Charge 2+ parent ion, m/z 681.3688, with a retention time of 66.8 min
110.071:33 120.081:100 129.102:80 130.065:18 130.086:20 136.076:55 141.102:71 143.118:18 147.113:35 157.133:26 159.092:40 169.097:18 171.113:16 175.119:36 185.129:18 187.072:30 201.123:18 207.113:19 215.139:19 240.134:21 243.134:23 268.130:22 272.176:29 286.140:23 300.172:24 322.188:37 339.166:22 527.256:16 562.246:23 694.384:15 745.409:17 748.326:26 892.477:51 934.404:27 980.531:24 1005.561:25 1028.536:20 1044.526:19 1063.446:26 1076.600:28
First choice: EGVALFQDEILK
Assignment confidence: 99%
Modifications: none
Formula: C62H100N14O20
Error: -0.6 ppm
Intensity explained: 38%
Neutral mass: 1360.723 Da
Residues the ladder does not order: E1-G2, Q7-L11
Fragment ions:
110.071 33 ?
120.081 100 F immonium
129.102 80 y1-H2O
130.065 18 ?
130.086 20 y1-NH3
136.076 55 ?
141.102 71 ?
143.118 18 ?
147.113 35 y1
157.133 26 ?
159.092 40 ?
169.097 18 ?
171.113 16 ?
175.119 36 ?
185.129 18 ?
187.072 30 b2
201.123 18 ?
207.113 19 ?
215.139 19 ?
240.134 21 ?
243.134 23 ?
268.130 22 b3-H2O
272.176 29 ?
286.140 23 b3
300.172 24 ?
322.188 37 ?
339.166 22 b4-H2O
527.256 16 ?
562.246 23 ?
694.384 15 ?
745.409 17 y6
748.326 26 ?
892.477 51 y7
934.404 27 ?
980.531 24 ?
1005.561 25 y8
1028.536 20 ?
1044.526 19 ?
1063.446 26 ?
1076.600 28 y9
Another precursor seems to contribute: IWEWWDENGK (2+, m/z 681.81): b2 300.172, y5 562.246, y6 748.326, y7 934.404, y8 1063.446

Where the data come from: The digestion used trypsin. MS/MS on Orbitrap Exploris 480, fragmentation by HCD.